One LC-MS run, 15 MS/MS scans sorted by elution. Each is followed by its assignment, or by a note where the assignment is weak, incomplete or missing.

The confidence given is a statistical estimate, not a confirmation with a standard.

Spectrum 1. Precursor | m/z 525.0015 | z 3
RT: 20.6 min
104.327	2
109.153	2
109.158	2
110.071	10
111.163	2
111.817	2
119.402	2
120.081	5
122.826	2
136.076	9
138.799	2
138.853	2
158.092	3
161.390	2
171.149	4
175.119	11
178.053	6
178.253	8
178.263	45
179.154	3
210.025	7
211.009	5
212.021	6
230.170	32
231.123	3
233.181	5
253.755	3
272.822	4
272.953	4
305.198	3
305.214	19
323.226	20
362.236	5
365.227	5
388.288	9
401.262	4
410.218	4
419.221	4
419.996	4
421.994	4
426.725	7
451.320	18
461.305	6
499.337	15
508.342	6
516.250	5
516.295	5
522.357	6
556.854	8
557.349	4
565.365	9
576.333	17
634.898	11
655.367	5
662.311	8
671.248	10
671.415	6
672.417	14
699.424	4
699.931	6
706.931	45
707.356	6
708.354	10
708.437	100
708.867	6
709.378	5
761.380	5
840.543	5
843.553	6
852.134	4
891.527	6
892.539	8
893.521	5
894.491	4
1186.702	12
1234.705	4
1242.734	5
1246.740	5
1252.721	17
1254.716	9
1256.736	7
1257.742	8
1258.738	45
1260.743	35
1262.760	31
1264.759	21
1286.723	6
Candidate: [TMTpro]-GVDK[TMTpro]GGK[TMTpro]
Reliability: 0.90
Ions assigned: 451.320 is y1, 508.342 is y2, 565.365 is y3, 499.337 is y4^2, 556.854 is y5^2, 362.236 is b1, 461.305 is b2, 576.333 is b3, 305.214 is tag ion

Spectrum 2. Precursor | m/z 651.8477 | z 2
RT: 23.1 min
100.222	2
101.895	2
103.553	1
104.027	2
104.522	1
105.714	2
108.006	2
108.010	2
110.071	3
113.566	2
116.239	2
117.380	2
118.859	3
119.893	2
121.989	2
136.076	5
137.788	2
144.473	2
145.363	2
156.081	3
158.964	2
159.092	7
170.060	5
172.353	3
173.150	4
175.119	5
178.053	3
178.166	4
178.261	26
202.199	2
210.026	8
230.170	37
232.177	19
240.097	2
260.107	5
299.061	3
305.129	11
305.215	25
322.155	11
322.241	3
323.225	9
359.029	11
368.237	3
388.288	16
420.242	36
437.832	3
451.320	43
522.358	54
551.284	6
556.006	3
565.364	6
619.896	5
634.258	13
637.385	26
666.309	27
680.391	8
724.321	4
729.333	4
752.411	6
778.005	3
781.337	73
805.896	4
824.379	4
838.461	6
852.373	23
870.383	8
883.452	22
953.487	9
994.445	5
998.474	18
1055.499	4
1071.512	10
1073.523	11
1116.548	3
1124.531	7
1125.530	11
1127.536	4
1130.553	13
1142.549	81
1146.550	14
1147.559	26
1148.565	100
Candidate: no confident match

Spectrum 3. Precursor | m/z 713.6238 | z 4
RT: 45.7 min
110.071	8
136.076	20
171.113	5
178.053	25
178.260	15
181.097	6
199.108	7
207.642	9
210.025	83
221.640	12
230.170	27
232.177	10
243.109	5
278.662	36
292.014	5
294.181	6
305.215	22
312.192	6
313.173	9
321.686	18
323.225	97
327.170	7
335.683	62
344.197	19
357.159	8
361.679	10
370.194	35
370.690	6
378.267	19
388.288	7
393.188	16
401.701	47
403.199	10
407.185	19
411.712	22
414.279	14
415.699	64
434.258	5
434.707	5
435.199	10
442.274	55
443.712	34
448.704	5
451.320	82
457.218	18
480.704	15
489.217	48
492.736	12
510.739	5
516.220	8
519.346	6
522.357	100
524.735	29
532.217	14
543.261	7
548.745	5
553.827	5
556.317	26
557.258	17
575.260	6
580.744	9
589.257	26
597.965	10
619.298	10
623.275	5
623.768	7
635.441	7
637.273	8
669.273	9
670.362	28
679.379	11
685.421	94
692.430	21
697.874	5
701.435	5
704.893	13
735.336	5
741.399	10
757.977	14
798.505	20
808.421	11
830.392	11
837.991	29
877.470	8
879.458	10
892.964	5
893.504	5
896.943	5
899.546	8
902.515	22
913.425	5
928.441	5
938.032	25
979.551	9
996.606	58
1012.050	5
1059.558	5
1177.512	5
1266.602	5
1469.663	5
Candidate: not identified

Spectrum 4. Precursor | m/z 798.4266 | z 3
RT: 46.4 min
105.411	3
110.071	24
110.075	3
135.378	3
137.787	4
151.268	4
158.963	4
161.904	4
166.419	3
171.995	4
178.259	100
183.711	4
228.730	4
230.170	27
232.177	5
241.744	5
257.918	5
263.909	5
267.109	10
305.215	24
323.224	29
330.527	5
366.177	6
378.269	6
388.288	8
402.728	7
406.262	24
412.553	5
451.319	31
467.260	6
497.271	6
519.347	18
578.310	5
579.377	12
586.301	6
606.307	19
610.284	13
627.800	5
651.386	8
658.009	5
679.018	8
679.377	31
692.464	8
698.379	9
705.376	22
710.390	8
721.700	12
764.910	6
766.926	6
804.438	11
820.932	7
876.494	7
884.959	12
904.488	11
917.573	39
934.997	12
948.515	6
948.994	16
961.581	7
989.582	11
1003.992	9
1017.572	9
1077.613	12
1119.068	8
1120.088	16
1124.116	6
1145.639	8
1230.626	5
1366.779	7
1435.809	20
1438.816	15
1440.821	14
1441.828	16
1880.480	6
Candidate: no peptide assigned
Several fragments fit a peptide of similar m/z: [TMTpro]-TIC[Carbamidomethyl]PQLQK[TMTpro], charge 2, m/z 798.48; its peaks: 451.319 is y1, 519.347 is b2, 579.377 is y2, 679.377 is b3, 692.464 is y3, 904.488 is b5, 917.573 is y5, 1017.572 is b6

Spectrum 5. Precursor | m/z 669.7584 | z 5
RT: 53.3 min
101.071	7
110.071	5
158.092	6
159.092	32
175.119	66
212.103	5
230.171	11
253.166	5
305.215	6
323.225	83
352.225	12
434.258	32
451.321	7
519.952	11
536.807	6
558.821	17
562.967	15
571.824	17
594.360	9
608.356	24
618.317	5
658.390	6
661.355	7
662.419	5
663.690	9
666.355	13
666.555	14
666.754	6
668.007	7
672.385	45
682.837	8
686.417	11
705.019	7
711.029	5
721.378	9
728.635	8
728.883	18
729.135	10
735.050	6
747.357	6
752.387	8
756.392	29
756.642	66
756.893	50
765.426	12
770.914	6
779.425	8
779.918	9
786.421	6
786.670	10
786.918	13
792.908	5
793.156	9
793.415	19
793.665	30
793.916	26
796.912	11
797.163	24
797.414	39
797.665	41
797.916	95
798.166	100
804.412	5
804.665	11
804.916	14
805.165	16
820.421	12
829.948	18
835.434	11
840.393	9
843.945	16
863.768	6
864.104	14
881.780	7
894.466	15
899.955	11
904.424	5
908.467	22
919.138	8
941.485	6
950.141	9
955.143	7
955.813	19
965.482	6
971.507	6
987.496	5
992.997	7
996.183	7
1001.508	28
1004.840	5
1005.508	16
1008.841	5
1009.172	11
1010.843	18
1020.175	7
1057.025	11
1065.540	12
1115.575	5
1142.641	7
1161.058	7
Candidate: not identified

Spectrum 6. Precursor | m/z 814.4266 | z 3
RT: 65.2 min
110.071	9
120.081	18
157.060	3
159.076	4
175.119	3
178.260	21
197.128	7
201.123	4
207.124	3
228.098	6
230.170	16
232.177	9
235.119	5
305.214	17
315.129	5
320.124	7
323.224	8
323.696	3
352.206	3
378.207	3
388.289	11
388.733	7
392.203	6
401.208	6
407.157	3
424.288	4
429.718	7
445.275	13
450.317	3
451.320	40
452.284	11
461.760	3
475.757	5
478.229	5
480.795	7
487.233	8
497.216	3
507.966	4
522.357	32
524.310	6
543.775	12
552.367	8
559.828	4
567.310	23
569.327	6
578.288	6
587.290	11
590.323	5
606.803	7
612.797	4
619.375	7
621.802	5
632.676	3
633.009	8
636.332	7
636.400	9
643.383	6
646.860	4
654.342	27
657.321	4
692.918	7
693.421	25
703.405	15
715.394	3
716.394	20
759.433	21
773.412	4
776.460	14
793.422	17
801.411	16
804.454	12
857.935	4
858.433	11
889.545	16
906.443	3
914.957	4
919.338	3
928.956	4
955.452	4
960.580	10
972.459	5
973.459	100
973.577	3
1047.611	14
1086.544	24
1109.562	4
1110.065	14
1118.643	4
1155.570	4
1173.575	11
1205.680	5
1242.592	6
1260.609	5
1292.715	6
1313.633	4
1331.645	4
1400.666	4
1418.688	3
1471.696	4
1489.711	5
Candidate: unknown

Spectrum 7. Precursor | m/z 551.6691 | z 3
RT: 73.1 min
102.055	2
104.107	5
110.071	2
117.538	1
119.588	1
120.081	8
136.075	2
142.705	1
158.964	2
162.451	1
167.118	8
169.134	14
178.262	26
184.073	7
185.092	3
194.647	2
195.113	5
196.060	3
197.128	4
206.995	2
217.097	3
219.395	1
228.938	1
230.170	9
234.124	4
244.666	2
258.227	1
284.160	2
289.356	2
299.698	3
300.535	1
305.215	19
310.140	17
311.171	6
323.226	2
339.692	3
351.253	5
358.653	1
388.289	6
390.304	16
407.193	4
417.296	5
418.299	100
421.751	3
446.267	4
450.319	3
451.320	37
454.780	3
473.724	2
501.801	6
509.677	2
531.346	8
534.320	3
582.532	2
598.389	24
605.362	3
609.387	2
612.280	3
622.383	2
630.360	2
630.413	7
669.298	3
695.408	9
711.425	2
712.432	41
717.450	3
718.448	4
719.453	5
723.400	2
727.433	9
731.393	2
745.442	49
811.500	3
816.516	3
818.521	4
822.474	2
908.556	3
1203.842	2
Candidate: [TMTpro]-FHRPGGVFK[TMTpro]
Reliability: 0.30
Ions assigned: 451.320 is y1, 598.389 is y2, 299.698 is y2^2, 811.500 is y5, 908.556 is y6, 454.780 is y6^2, 745.442 is b3, 421.751 is b4^2, 446.267 is y6-17^2, 727.433 is b3-18, 717.450 is a3, 311.171 is PGGV internal, 110.071 is imm H, 120.081 is imm F, 305.215 is tag ion

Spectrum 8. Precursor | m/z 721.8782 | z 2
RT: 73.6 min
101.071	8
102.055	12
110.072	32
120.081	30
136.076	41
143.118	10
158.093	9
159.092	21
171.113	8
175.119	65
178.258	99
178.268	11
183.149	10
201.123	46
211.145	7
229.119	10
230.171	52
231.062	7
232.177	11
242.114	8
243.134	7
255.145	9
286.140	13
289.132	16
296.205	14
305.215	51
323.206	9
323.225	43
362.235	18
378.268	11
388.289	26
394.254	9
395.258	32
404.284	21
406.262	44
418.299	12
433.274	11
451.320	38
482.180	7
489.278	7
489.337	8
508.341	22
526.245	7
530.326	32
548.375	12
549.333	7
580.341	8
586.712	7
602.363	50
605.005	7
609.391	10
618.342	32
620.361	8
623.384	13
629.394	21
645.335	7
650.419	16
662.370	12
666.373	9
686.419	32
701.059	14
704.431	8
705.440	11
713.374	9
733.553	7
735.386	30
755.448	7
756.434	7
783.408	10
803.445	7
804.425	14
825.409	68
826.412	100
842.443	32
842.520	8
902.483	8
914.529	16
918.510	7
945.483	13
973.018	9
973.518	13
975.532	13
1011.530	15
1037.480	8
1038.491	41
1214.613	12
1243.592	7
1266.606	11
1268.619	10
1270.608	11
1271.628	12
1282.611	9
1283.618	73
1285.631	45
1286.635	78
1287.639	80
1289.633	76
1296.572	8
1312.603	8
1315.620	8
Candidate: [TMTpro]-TPDWLGYMR
Reliability: 0.55
Ions assigned: 175.119 is y1, 526.245 is y4, 825.409 is y6, 1037.480 is y8, 406.262 is b1, 618.342 is b3, 804.425 is b4, 158.093 is y1-17, 289.132 is y2-17, 378.268 is a1, 136.076 is imm Y, 159.092 is imm W, 305.215 is tag ion

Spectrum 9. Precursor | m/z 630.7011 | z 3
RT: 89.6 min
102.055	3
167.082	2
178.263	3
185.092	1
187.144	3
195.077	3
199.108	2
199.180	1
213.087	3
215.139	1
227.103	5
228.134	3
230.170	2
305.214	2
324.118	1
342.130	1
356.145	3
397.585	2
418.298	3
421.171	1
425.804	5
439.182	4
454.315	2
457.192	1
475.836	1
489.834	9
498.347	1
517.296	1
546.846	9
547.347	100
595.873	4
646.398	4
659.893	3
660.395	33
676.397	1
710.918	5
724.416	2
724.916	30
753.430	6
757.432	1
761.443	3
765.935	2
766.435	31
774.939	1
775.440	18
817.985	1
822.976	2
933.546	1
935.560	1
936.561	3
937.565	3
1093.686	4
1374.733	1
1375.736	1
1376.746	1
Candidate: no reliable match

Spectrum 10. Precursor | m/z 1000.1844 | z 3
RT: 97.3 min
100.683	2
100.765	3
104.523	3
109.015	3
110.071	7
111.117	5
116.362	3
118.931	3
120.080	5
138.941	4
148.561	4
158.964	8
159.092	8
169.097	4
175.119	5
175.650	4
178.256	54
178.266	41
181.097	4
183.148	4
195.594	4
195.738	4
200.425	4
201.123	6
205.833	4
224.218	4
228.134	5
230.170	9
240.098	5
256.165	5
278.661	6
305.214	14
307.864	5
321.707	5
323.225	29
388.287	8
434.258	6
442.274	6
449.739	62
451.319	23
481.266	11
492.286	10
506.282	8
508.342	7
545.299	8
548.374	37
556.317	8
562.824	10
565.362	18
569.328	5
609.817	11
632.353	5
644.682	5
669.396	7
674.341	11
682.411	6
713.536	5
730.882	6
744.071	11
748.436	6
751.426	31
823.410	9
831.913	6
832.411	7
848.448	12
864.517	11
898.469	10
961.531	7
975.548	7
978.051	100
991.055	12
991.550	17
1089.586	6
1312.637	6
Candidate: none found

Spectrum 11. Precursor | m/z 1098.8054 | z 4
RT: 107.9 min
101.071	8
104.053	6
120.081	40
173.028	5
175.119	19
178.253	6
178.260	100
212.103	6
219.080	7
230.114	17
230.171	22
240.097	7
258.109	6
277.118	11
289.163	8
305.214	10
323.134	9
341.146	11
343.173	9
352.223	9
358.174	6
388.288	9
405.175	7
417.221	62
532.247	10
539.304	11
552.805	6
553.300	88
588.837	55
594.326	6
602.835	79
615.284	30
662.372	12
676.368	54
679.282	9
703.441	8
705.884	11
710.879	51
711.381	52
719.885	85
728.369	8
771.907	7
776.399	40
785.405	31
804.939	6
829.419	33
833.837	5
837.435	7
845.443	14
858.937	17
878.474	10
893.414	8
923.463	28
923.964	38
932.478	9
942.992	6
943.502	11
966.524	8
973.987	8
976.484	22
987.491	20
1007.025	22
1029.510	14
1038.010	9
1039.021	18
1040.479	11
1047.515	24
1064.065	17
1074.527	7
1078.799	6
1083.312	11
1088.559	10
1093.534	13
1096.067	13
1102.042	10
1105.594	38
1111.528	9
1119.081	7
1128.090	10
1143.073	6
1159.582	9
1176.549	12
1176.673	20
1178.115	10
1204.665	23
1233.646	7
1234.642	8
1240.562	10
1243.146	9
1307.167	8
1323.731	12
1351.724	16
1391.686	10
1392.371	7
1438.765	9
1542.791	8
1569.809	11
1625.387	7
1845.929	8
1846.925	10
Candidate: [TMTpro]-RIEGGSSNVFSMFEQTQIQEFK[TMTpro]EAFTIM[Oxidation]DQNR
Reliability: 0.99
Ions assigned: 175.119 is y1, 289.163 is y2, 417.221 is y3, 532.247 is y4, 679.282 is y5, 893.414 is y7, 1040.479 is y8, 1111.528 is y9, 1240.562 is y10, 1039.021 is y14^2, 1159.582 is y16^2, 703.441 is b3, 352.223 is b3^2, 1105.594 is b8, 553.300 is b8^2, 1204.665 is b9, 602.835 is b9^2, 1351.724 is b10, 676.368 is b10^2, 1438.765 is b11, 719.885 is b11^2, 1569.809 is b12, 785.405 is b12^2, 858.937 is b13^2, 1845.929 is b14, 923.463 is b14^2, 987.491 is b15^2, 1038.010 is b16^2, 1102.042 is b17^2, 615.284 is y5-64, 728.369 is y6-64, 829.419 is y7-64, 976.484 is y8-64, 1047.515 is y9-64, 1007.025 is y14-64^2, 1088.559 is b8-17, 594.326 is b9-17^2, 710.879 is b11-18^2, 776.399 is b12-18^2, 1029.510 is b16-17^2, 1093.534 is b17-17^2, 1176.673 is a9, 1323.731 is a10, 212.103 is QT-18 internal, 219.080 is SM internal, 230.114 is QT internal, 240.097 is EQ-18 internal, 258.109 is EQ internal, 277.118 is FE internal, 358.174 is QTQ internal, 405.175 is FEQ internal, 101.071 is imm Q, 104.053 is imm M, 120.081 is imm F, 305.214 is tag ion, 711.381 is b11-18^2 M+1, 923.964 is b14^2 M+1, 1846.925 is b14 M+1

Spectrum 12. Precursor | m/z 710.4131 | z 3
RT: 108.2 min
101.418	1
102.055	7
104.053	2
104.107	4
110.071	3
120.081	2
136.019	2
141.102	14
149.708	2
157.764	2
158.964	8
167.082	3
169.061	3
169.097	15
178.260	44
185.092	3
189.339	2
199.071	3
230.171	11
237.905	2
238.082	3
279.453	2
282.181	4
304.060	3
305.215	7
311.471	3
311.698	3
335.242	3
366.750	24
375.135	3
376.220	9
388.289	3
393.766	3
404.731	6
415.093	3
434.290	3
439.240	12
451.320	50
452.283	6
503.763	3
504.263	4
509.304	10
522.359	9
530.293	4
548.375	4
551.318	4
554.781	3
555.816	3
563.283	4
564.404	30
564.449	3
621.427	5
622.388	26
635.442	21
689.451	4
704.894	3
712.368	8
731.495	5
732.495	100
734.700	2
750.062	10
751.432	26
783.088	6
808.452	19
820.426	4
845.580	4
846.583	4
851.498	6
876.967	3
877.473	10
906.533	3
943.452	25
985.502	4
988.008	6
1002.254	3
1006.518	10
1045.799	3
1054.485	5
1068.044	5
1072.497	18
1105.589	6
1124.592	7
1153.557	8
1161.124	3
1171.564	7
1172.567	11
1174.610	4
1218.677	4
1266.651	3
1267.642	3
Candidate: no peptide assigned

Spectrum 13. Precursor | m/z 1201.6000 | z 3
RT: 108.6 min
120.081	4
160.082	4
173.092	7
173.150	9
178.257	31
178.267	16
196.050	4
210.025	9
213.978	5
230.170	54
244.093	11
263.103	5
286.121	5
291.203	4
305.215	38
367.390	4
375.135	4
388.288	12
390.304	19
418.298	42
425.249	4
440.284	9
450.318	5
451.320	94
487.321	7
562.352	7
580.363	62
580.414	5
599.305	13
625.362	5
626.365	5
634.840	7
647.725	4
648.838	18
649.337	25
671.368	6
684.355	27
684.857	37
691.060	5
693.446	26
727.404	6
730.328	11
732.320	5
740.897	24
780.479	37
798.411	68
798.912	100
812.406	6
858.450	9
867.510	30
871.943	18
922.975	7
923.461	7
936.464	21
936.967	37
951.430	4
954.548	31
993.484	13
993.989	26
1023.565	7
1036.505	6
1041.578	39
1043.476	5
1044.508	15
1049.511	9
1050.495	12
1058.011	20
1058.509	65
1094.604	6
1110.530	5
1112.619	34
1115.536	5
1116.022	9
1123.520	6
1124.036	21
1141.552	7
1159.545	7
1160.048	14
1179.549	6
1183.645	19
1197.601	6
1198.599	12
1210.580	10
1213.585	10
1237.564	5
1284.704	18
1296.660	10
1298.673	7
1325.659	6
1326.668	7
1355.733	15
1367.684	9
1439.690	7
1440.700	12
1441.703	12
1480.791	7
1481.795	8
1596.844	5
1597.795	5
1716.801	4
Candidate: unknown

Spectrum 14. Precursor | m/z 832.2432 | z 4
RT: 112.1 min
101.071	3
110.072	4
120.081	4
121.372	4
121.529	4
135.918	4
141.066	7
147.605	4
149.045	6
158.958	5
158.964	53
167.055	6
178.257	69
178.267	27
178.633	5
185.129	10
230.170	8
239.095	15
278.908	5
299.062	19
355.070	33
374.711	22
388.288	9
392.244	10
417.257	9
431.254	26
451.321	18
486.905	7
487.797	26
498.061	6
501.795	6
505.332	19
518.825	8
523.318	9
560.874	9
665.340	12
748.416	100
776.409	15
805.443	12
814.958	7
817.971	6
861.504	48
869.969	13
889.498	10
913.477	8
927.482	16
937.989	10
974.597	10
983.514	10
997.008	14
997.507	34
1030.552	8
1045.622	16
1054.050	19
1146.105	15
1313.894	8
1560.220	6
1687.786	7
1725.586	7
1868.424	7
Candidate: unidentified

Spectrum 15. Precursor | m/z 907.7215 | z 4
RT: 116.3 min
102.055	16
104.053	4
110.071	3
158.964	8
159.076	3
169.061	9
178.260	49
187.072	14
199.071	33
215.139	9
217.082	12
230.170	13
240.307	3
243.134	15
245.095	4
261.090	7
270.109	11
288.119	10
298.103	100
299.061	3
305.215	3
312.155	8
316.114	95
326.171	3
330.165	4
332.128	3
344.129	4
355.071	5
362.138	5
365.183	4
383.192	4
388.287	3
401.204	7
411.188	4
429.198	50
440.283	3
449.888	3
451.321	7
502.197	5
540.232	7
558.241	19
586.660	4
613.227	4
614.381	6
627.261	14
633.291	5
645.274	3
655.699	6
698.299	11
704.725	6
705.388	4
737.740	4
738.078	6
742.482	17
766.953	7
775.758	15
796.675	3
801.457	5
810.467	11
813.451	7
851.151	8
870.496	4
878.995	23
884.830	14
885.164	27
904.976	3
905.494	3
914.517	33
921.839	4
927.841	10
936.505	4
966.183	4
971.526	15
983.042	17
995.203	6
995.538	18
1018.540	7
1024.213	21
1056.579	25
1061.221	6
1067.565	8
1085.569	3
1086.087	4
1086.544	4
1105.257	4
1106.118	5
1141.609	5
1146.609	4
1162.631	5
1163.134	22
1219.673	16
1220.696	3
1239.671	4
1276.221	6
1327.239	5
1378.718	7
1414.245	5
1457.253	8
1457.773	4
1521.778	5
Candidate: [Acetyl]-GSELESAMETLINVFHAHSGQEGDK[TMTpro]YK[TMTpro]
Reliability: 0.90
Ions assigned: 451.321 is y1, 614.381 is y2, 766.953 is y8^2, 810.467 is y9^2, 878.995 is y10^2, 914.517 is y11^2, 983.042 is y12^2, 655.699 is y12^3, 1056.579 is y13^2, 704.725 is y13^3, 1106.118 is y14^2, 737.740 is y14^3, 1163.134 is y15^2, 775.758 is y15^3, 1219.673 is y16^2, 813.451 is y16^3, 1276.221 is y17^2, 851.151 is y17^3, 884.830 is y18^3, 927.841 is y19^3, 971.526 is y20^3, 995.203 is y21^3, 1024.213 is y22^3, 187.072 is b2, 316.114 is b3, 429.198 is b4, 558.241 is b5, 645.274 is b6, 801.457 is y9-18^2, 905.494 is y11-18^2, 169.061 is b2-18, 298.103 is b3-18, 411.188 is b4-18, 540.232 is b5-18, 627.261 is b6-18, 698.299 is b7-18, 159.076 is a2, 288.119 is a3, 102.055 is imm E, 104.053 is imm M, 110.071 is imm H, 738.078 is y14^3 M+1, 885.164 is y18^3 M+1, 995.538 is y21^3 M+1

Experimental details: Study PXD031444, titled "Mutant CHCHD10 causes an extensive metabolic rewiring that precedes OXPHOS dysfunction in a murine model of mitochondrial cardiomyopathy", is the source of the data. The sample material stems from Mus musculus. Recorded for this sample: material: heart. Digestion: trypsin. The fragmentation method was HCD, and the measurements were made on Orbitrap Fusion Lumos.